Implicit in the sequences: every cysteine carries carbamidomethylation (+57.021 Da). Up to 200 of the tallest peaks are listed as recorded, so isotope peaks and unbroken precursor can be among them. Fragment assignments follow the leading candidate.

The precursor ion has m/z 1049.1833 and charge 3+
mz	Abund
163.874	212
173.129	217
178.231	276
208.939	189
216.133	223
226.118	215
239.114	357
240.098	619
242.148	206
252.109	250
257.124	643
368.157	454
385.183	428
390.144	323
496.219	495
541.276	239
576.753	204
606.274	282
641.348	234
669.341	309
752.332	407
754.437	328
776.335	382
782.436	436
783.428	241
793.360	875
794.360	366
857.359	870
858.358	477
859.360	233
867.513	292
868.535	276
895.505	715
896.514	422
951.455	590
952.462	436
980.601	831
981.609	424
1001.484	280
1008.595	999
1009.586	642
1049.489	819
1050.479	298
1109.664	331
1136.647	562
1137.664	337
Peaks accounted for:
385.183  int QQQ
390.144  y3
541.276  b4
641.348  a5
669.341  b5
782.436  b6
793.360  y7-CH4SO
794.360  y7-CH4SO M+1
857.359  y7
858.358  y7 M+1
859.360  y7 M+2
867.513  a7
895.505  b7
896.514  b7 M+1
980.601  a8
981.609  a8 M+1
1008.595  b8
1136.647  b9
Sequence: RQQQQLLIQQQQQQQQQQPQQNHM(+15.99)S
Assignment confidence: 0.90
Precursor error: +1.6 ppm
Share of listed intensity explained: 47%
Cleavages seen: 8 of 24
Species: Mus musculus
Stretches of unproven order: R1-Q4, P19-N22, H23-S25

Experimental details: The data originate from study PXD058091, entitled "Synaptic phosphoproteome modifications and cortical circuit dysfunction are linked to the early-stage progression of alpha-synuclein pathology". Organism: Mus musculus. Protease used: trypsin. Fragmentation: HCD; instrument: Orbitrap Fusion Lumos.